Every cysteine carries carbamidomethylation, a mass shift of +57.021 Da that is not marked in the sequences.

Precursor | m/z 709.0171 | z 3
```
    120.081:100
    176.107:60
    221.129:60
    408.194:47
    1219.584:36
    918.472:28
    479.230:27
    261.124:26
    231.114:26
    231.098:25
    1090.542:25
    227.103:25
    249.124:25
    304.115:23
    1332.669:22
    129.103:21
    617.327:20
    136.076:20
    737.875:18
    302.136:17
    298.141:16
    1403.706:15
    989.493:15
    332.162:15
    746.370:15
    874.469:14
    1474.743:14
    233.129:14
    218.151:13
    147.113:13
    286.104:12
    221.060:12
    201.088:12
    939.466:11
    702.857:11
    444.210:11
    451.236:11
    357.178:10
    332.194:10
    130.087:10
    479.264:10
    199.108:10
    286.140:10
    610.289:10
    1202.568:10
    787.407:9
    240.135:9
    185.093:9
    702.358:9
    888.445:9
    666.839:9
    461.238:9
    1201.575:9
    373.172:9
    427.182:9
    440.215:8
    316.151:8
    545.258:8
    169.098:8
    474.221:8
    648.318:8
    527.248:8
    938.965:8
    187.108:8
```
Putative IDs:
1) FTTSDVAAIETDKEGVQ[Deamidated]NAK: 0.70
2) FTTSDVAAIETDKEGVQN[Deamidated]AK: 0.30
The peaks do not settle the modification site.
Protein: Hexokinase-1 (Hk1, P17710); Taxon: Mus musculus
Matched peaks (top candidate):
120.081,imm F
221.129,a2
1219.584,y11
231.114,b2-H2O
231.098,ET internal
1090.542,y10
249.124,b2
304.115,TSD internal
1332.669,y12
129.103,y1-H2O
617.327,y6
737.875,y14 2+
302.136,SDV internal
1403.706,y13
989.493,y9
332.162,b3-H2O
746.370,y7
874.469,y8
1474.743,y14
218.151,y2
147.113,y1
286.104,TSD-H2O internal
939.466,y18 2+ isotope
702.857,y13 2+ isotope
444.210,y4-NH3
357.178,DVAA internal
332.194,y3
130.087,y1-NH3
286.140,DVA internal
1202.568,y11-NH3
787.407,y15 2+
702.358,y13 2+
888.445,y17 2+
666.839,y12 2+
461.238,y4
1201.575,y11-H2O
373.172,DKE internal
474.221,ETDK internal
938.965,y18 2+

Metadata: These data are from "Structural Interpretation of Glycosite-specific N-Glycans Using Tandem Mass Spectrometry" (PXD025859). The peptides come from proteins digested with trypsin. Mass spectrometer: Orbitrap Fusion Lumos. Fragmentation method: HCD.